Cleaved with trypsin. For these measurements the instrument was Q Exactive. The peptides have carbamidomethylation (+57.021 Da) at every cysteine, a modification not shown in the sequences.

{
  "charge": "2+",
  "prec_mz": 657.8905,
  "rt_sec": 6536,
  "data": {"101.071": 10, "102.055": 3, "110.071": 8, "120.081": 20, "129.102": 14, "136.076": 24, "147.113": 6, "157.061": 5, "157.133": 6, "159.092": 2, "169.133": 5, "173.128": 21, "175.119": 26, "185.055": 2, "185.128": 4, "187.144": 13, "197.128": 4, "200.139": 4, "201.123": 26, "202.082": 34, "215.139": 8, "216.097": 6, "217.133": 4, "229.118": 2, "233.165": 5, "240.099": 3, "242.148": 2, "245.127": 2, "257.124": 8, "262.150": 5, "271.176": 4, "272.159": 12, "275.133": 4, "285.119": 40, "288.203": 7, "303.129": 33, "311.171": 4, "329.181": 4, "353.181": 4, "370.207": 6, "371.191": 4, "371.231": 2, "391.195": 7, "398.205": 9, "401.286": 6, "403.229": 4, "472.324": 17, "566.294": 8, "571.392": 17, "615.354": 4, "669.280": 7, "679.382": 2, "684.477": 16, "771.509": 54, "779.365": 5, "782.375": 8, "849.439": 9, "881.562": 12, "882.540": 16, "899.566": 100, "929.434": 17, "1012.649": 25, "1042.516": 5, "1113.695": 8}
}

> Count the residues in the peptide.
It has 12 residues.

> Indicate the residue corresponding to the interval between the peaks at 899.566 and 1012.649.
Peak-to-peak difference 113.083; matches leucine or isoleucine (L/I), residue mass 113.084.

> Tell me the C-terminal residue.
The residue is arginine (R).

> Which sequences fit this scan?
SNTIQSLVAIIR 99%

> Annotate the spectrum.
* 899.566 = y8
* 771.509 = y7
* 285.119 = b3-H2O
* 202.082 = b2
* 303.129 = b3
* 175.119 = y1
* 201.123 = internal SL
* 1012.649 = y9
* 173.128 = internal SL-CO
* 472.324 = y4
* 571.392 = y5
* 684.477 = y6
* 882.540 = y8-NH3
* 187.144 = internal TI-CO
* 881.562 = y8-H2O
* 101.071 = Imm-Q
* 398.205 = b4-H2O
* 1113.695 = y10
* 215.139 = internal TI
* 288.203 = y2
* 401.286 = y3
* 157.133 = internal AI-CO
* 216.097 = internal NT
* 197.128 = internal TI-H2O
* 311.171 = internal NTI-H2O
* 185.128 = internal AI
* 271.176 = y2-NH3
* 275.133 = a3
* 329.181 = internal NTI
* 185.055 = b2-NH3
* 242.148 = internal IQ
* 371.231 = internal SLVA

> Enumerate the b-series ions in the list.
b2 and b3.